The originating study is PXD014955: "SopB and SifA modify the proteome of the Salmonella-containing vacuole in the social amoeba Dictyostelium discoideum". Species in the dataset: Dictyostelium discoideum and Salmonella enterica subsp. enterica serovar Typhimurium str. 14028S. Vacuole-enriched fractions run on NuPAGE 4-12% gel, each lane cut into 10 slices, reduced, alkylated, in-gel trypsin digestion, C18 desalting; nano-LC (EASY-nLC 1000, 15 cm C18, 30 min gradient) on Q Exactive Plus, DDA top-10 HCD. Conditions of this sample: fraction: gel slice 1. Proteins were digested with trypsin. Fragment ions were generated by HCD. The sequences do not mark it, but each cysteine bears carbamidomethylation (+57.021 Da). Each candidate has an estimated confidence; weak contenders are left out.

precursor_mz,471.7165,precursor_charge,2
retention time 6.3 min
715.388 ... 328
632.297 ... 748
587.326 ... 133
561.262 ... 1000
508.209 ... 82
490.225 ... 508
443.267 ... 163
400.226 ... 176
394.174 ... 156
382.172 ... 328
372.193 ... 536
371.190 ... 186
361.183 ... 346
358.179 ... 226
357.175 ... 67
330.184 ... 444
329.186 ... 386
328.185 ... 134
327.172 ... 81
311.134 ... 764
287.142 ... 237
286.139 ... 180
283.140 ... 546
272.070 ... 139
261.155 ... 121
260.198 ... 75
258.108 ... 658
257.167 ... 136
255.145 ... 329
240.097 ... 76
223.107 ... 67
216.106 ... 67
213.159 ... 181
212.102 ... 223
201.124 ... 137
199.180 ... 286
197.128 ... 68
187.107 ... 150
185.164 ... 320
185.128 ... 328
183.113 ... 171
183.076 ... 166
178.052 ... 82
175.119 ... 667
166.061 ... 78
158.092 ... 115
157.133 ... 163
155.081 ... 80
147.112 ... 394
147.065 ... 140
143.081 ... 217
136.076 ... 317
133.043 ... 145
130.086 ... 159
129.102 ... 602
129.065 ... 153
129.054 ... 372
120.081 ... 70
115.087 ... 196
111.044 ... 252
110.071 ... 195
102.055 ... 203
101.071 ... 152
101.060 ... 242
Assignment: [Gln->pyro-Glu]-QAGAAAEADR (firm)
Error: -1.9 ppm; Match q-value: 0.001; Source protein: Eukaryotic translation initiation factor 5B (eif5b, Q54XP6); Position in protein: 318-327; Neutral mass: 941.418 Da; Stretches of unproven order: Q1-A2, A8-D9
Fragment matches: y1 at 175.119, y3 at 361.183, y4 at 490.225, y5 at 561.262, y6 at 632.297, b2 at 183.076, b3 at 240.097, b4 at 311.134, b5 at 382.172, y1-NH3 at 158.092, a2 at 155.081, a3 at 212.102, a4 at 283.140, imm(Q) at 101.071, imm(E) at 102.055